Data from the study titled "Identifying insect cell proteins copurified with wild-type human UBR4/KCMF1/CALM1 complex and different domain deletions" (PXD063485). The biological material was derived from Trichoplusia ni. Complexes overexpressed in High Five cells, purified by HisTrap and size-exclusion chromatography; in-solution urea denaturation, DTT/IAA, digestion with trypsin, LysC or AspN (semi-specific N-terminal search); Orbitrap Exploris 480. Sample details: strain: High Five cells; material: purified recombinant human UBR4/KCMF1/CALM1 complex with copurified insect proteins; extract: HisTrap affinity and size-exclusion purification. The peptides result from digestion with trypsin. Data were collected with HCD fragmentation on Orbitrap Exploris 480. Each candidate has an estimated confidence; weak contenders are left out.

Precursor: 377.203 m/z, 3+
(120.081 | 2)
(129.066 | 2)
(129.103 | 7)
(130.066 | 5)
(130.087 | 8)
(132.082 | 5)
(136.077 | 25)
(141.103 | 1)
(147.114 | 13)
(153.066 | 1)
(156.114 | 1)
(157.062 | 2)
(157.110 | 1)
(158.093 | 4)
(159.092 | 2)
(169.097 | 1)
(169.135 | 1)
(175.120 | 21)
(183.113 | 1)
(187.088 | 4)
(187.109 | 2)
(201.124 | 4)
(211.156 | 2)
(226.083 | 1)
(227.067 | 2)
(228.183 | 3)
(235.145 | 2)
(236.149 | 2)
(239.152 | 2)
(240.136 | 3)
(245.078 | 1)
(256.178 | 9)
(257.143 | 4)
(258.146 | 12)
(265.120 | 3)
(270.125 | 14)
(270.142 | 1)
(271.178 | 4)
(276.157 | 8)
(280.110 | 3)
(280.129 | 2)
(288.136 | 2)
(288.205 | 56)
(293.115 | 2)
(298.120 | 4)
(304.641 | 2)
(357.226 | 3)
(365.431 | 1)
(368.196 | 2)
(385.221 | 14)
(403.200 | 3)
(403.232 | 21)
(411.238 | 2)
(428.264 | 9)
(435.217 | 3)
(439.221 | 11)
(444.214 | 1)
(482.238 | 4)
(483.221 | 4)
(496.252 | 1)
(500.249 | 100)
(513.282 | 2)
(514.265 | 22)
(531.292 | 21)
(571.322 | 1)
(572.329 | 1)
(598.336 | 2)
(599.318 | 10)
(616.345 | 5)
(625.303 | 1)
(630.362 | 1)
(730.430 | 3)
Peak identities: 175.120 = y1 +R | 288.205 = y2 +L | 403.232 = y3 +D | 531.292 = y4 +Q | 630.362 = y5 +V | 256.178 = b2 +RV | 385.221 = b3 +E | 500.249 = b4 +D | 599.318 = b5 +V | 157.110 = y1-H2O | 158.093 = y1-NH3 | 271.178 = y2-NH3 | 513.282 = y4-H2O | 514.265 = y4-NH3 | 257.143 = y4-H2O^2+ | 239.152 = b2-NH3 | 120.081 = b2-NH3^2+ | 368.196 = b3-NH3 | 482.238 = b4-H2O | 483.221 = b4-NH3 | 228.183 = a2 | 357.226 = a3 | 571.322 = a5 | 227.067 = int. ED-H2O | 245.078 = int. ED
Suggested sequence: RVEDVQDLR
Posterior probability: 0.99
Alternatives: none
PTMs: none; Chemical formula: C46H80N16O17; Backbone bonds with an ion: 7 of 8; Protein: Ataxin-2-like protein (LOC113495904, A0A7E5VQT9); Taxon: Trichoplusia ni; Observed mass: 1128.587 Da